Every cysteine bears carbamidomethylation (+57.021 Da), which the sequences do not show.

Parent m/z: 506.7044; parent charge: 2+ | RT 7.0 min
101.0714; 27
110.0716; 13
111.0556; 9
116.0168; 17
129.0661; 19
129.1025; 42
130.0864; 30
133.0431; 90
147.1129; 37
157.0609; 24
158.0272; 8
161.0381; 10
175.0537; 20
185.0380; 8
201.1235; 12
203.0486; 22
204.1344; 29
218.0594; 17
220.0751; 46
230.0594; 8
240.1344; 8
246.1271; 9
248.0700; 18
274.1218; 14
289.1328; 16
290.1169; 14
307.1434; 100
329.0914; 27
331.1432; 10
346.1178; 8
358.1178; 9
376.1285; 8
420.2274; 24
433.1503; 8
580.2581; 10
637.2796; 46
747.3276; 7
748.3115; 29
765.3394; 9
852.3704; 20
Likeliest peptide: CSQGCICK - high
Calculated monoisotopic mass: 1011.3936 Da; Precursor mass error: +0.6 ppm; Bond coverage: 7 of 7; Protein match: Metallothionein-2 (Mt2, P02798); Position in protein: 44-51; Taxon: Mus musculus; Measured neutral mass: 1011.394 Da; Residues whose order the peaks leave open: none
Interpreted peaks: 101.0714 (Imm-Q), 129.1025 (y1-H2O), 130.0864 (y1-NH3), 133.0431 (a1), 147.1129 (y1), 218.0594 (internal-GC), 220.0751 (a2), 230.0594 (b2-H2O), 246.1271 (internal-CI-CO), 248.0700 (b2), 274.1218 (internal-CI), 289.1328 (y2-H2O), 290.1169 (y2-NH3), 307.1434 (y2), 331.1432 (internal-GCI), 346.1178 (internal-QGC), 358.1178 (b3-H2O), 376.1285 (b3), 420.2274 (y3), 433.1503 (b4), 580.2581 (y4), 637.2796 (y5), 748.3115 (y6-NH3), 765.3394 (y6), 852.3704 (y7)

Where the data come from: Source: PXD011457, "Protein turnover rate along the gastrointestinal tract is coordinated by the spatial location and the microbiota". Sample from Mus musculus. Protease for the digest: trypsin. MS/MS fragmentation: HCD.